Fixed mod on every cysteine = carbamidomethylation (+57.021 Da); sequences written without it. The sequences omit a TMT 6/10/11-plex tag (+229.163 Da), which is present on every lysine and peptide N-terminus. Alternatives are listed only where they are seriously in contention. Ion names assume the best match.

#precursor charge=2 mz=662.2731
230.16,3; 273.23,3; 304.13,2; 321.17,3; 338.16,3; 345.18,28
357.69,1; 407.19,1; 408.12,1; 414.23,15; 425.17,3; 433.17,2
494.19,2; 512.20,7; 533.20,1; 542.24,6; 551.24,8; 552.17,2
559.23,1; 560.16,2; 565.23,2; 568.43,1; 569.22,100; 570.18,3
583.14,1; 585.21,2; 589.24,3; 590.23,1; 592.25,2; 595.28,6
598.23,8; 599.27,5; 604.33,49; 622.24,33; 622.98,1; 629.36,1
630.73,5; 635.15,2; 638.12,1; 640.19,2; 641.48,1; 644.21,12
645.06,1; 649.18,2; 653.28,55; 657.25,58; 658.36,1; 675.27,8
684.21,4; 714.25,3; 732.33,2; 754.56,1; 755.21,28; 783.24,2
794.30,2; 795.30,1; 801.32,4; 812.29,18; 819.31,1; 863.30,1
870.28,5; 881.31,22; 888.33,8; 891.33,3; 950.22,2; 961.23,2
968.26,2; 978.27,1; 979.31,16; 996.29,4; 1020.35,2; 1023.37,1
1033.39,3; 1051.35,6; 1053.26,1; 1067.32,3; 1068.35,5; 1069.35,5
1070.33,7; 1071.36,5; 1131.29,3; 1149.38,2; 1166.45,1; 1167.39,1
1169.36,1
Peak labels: 338.16 y2 | 425.17 y3 | 569.22 y5 | 684.21 y6 | 979.31 y8 | 345.18 b1 | 755.21 b4 | 321.17 y2-NH3 | 551.24 y5-H2O | 414.23 b2-H3PO4 | 542.24 b3-H3PO4 | 622.24 b3-H2O | 657.25 b4-H3PO4 | 714.25 b5-H3PO4 | 801.32 b6-H3PO4 | 888.33 b7-H3PO4 | 1051.35 b8-H3PO4 | 1131.29 b8-H2O | 812.29 y7 or b5 | 881.31 y8-H3PO4 or b6-H2O | 653.28 prec-H2O²⁺ | 570.18 y5 isotope | 658.36 b4-H3PO4 isotope
Candidate: DS[Phospho]QDGSSYR (very high, 99%)
PTMs: phosphorylation on S2 | Chemical formula: C47[13C]4H80N14[15N]O24P | Calculated monoisotopic mass: 1322.5343 Da | Precursor error: -2.0 ppm | Source protein: LIM and SH3 domain protein 1 (LASP1, Q14847) | Taxon: Homo sapiens | Observed mass: 1322.532 Da | Residues whose order the peaks leave open: S2-Q3, G5-S6, Y8-R9

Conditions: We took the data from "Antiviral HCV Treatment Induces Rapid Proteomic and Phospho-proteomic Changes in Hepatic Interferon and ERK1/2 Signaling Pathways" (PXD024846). This one is from Homo sapiens. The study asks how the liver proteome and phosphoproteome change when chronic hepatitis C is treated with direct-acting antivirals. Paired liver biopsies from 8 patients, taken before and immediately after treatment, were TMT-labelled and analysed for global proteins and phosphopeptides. What were the spectra measured on? Orbitrap Fusion. Fragment masses are of low resolution, good to about 0.5 m/z.